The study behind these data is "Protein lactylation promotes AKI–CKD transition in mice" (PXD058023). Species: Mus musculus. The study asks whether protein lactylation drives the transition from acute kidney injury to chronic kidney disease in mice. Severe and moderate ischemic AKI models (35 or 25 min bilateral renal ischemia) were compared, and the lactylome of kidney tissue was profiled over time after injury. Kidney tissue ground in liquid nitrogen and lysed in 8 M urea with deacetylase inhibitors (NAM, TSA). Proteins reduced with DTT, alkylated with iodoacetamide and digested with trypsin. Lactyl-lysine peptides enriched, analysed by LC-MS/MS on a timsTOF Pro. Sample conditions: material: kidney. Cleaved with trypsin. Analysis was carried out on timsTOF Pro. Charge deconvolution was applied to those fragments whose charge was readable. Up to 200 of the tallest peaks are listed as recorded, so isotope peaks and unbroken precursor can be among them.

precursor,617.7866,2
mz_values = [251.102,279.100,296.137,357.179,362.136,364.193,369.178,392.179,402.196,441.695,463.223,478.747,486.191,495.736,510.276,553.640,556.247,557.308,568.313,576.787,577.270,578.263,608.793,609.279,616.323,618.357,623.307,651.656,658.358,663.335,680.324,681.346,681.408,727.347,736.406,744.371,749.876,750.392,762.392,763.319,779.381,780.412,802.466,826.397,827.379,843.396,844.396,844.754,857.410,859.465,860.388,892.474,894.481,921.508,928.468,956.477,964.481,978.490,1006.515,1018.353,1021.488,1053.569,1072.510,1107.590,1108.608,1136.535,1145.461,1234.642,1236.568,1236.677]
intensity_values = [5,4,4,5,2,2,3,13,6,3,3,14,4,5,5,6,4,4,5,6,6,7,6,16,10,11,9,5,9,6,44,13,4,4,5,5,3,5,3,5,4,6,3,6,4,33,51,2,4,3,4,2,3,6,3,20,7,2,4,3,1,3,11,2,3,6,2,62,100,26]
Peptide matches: {"YDLYGK(+86.04)DM(+15.99)K": "fair, 80%", "YDLYGKDM(+15.99)K(+86.04)": "speculative, 10%"}
Positional isomers that this scan does not fully resolve.
Peak identities (top candidate):
* 251.102 = a2
* 279.100 = b2
* 364.193 = a3
* 392.179 = b3
* 478.747 = y7^2
* 608.793 = p-H2O^2
* 609.279 = p-NH3^2
* 623.307 = y4
* 680.324 = y5
* 826.397 = b6
* 843.396 = y6
* 892.474 = y7-CH4SO
* 956.477 = y7